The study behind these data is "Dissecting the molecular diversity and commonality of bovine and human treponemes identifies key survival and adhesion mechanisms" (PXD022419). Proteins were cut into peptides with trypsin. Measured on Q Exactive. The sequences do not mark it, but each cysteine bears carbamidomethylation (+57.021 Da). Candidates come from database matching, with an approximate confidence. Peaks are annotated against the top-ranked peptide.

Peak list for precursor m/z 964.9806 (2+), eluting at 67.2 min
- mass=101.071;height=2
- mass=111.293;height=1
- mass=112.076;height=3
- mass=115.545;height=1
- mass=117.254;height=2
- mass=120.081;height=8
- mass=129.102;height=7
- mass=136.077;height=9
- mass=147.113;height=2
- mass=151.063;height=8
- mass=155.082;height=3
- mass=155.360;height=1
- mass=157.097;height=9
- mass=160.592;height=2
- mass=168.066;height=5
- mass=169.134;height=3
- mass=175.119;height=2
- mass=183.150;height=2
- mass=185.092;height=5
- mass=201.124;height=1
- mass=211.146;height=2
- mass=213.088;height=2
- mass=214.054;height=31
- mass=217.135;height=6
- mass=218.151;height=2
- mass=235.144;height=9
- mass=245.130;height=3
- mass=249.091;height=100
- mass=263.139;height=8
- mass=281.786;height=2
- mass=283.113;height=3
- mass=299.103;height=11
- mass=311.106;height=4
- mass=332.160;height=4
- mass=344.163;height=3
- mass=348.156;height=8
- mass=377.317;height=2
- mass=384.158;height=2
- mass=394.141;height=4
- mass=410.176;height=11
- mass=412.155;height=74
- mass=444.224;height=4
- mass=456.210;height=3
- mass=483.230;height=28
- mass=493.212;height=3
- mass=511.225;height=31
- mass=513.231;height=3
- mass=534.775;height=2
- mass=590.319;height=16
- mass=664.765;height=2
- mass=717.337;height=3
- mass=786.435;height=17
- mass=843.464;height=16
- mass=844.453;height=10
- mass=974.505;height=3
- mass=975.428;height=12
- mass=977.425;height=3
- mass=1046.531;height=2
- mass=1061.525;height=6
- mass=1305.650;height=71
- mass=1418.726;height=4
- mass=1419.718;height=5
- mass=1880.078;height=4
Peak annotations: [(120.081, "imm F"), (129.102, "y1-H2O"), (136.077, "imm Y"), (147.113, "y1"), (155.082, "int GP"), (157.097, "int VG"), (183.150, "int IP-CO"), (185.092, "b2-CH4SO"), (201.124, "y2-NH3"), (211.146, "int IP"), (217.135, "int PF-CO"), (218.151, "y2"), (235.144, "int YV-CO"), (245.130, "int PF"), (249.091, "b2"), (263.139, "int YV"), (283.113, "int M[Oxidation]Y-CO"), (311.106, "int M[Oxidation]Y"), (332.160, "int PFS"), (348.156, "b3-CH4SO"), (384.158, "a3"), (394.141, "b3-H2O"), (410.176, "int M[Oxidation]YV"), (412.155, "b3"), (456.210, "int PVGSD"), (483.230, "a4"), (493.212, "b4-H2O"), (511.225, "b4"), (590.319, "y6"), (786.435, "y8"), (843.464, "y9"), (974.505, "y10"), (1061.525, "y11"), (1305.650, "y13"), (1418.726, "y14"), (1419.718, "y14 iso1")]
Peptide matches:
#1 TM[Oxidation]YVIPFSMGPVGSDIAK [99%]
Modifications: oxidation on M2
Monoisotopic mass: 1927.9424 Da
Precursor mass error: +2.2 ppm
Share of listed intensity explained: 80%
Bonds covered: 11 of 17
Observed mass: 1927.947 Da
Order not fixed by the main ion series: T1-M2, P6-F7, P11-V12, G13-I16